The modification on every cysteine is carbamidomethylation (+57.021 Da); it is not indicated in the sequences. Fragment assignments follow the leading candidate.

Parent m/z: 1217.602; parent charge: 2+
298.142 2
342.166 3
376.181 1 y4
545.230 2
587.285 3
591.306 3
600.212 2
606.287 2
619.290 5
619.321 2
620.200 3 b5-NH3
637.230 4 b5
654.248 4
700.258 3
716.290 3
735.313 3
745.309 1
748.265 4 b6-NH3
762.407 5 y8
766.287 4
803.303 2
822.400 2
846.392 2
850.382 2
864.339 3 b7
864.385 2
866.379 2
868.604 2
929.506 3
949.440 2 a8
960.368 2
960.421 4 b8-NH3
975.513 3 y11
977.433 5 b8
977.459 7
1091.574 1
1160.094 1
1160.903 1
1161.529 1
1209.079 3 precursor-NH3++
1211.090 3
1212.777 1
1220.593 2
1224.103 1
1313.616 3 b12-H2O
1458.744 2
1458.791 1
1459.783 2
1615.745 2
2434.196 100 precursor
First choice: MDFENQVIPASVAGGVGATLTN(deam)GGK (35%)
Neutral mass: 2433.189 Da

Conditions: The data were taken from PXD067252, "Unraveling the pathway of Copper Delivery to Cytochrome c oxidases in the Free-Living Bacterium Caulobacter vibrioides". The sample material stems from Caulobacter vibrioides NA1000. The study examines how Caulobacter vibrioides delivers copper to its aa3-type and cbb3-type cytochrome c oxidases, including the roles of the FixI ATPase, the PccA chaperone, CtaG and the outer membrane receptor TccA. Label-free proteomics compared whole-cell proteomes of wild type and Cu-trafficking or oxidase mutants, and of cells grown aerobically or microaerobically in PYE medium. The proteins had been digested by trypsin. The instrument was timsTOF Pro.